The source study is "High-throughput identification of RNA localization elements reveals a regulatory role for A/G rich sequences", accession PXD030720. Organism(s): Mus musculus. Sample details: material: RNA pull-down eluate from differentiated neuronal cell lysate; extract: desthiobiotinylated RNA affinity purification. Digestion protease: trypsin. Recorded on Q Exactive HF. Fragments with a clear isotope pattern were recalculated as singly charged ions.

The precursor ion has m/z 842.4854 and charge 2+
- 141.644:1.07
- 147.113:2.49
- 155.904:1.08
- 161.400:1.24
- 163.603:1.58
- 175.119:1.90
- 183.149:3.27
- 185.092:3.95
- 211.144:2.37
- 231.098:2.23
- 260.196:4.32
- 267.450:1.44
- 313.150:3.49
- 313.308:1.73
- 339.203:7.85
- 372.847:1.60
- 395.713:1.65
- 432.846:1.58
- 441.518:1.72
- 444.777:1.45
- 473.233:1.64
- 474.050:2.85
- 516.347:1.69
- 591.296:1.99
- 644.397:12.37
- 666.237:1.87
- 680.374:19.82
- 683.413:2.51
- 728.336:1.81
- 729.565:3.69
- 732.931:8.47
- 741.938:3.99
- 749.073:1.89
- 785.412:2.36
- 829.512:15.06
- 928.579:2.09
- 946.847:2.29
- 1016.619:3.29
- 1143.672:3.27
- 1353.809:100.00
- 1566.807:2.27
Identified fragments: {"y13": 1353.809, "y8": 829.512, "y6": 644.397, "y14-NH3^2": 732.931, "int QPI": 339.203, "y2": 260.196, "b2-H2O": 185.092, "b3-H2O": 313.150, "int PI-CO": 183.149, "y11": 1143.672, "y1": 147.113, "int PI": 211.144, "y9": 928.579}
Assignment: TTQPIQSVGKPSSIIK (confidence 0.90)